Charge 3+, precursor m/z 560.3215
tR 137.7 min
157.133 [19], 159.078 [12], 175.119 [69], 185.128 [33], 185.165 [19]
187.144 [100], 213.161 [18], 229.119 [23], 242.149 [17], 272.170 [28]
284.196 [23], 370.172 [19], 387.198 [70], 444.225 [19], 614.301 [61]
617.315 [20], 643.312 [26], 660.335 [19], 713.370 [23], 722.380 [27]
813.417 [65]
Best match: LAVLVEQLAVQQPDR
Confidence: very likely, 90%
Mods: none
Molecular formula: C74H127N21O23
Calculated monoisotopic mass: 1677.9414 Da
Explained intensity: 56%
Cleavages seen: 6 of 14
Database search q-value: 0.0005
Protein: Glycine--tRNA ligase beta subunit (glyS, Q9I7B8)
Residues: 54-68
Precursor neutral mass: 1677.943 Da
Peaks accounted for: 157.133: a2+ | 175.119: y1+ | 185.128: b2+ | 185.165: VL-CO internal | 213.161: VL internal | 229.119: VE internal | 242.149: QL internal | 284.196: b3+ | 370.172: y3-NH3+ | 387.198: y3+ | 643.312: y5+ | 813.417: y7+

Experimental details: Origin (species): Pseudomonas aeruginosa PAO1. Recorded for this sample: material: cells; medium: M9 minimal medium; time: 16 h (mid-log phase). Protease used: trypsin. The data come from Q Exactive.